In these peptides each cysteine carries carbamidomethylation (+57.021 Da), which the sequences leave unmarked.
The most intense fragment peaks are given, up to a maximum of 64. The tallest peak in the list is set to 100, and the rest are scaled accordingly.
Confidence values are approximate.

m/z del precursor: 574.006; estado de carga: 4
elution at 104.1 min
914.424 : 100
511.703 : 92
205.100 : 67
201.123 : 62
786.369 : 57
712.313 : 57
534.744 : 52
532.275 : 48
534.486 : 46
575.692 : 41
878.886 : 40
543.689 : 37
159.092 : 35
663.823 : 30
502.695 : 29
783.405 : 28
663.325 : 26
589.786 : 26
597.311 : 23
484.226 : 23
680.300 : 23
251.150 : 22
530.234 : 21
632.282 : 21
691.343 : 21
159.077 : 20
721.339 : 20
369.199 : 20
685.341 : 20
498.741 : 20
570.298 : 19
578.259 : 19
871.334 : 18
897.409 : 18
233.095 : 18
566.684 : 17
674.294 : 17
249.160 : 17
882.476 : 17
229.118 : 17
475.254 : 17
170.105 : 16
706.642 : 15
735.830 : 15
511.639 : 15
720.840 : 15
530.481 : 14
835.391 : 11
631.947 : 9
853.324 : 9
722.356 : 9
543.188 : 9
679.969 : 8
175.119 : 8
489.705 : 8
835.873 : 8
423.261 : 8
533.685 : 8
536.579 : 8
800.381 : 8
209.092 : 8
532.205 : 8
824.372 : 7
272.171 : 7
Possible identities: {"ASPGSHSNDDFDNWSTFRPR": "99%"}
Mods: none; Molecular formula: C98H137N31O34; Explained intensity: 28%; Protein match: Forkhead box protein O1 (FOXO1, Q12778); Measured neutral mass: 2291.995 Da
Fragment ions: b2 at 159.077, immonium W at 159.092, y1 at 175.119, y2 at 272.171, y7(2+) at 475.254, y8(2+) at 532.275, y18(4+) at 534.486, y9(2+) at 589.786, y15(3+) at 631.947, y15(3+)+i at 632.282, y10(2+) at 663.325, y10(2+)+i at 663.823, y17(3+) at 679.969, y18(3+) at 712.313, y11(2+) at 720.840, y11(2+)+i at 721.339, y14(2+) at 878.886

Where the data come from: The sample comes from Homo sapiens. Conditions of this sample: material: peripheral blood mononuclear cell nuclear extract; treatment: none (nuclear proteome); extract: nuclear extract, FASP digest; method: label-free, SAX fractionation; fraction: SAX pH 5. The experiment used HCD for fragmentation.